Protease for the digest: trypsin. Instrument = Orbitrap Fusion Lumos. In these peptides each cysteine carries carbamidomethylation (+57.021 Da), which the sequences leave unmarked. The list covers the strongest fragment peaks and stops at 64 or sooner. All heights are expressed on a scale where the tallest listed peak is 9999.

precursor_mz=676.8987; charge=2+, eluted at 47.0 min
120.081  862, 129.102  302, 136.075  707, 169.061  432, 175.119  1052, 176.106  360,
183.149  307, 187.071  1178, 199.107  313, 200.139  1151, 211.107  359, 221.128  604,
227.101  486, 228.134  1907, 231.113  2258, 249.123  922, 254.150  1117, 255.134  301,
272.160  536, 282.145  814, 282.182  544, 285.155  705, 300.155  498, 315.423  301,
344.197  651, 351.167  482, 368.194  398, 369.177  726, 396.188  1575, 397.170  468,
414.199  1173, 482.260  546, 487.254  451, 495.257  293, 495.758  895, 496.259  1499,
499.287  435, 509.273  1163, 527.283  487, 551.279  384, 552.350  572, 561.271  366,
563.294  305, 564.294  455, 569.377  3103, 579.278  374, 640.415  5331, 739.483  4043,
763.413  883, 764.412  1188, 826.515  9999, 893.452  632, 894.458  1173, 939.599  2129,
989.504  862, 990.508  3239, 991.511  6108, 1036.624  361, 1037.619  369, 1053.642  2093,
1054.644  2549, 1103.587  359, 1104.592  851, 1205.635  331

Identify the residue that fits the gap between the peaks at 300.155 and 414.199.
The difference is 114.044, which corresponds to asparagine (N), residue mass 114.043.

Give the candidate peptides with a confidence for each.
EGINLSVAPLALR (0.99)

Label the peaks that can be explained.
{"175.119": "y1", "569.377": "y5", "640.415": "y6", "739.483": "y7", "826.515": "y8", "939.599": "y9", "1053.642": "y10", "187.071": "b2", "300.155": "b3", "414.199": "b4", "527.283": "b5", "552.350": "y5-NH3", "1036.624": "y10-NH3", "169.061": "b2-H2O", "282.145": "b3-H2O", "396.188": "b4-H2O", "397.170": "b4-NH3", "509.273": "b5-H2O", "272.160": "a3", "499.287": "a5", "200.139": "internal-IN-CO", "228.134": "internal-IN", "282.182": "internal-APL", "285.155": "internal-GIN", "1037.619": "y10-NH3 iso1", "1054.644": "y10 iso1"}

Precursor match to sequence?
The mass error is +0.4 ppm, as the calculated m/z is 676.8985.

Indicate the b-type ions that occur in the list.
b2, b3, b4 and b5.

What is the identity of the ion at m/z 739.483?
mz=739.483; ion=y7; description=the last 7 residues (VAPLALR), charge 1+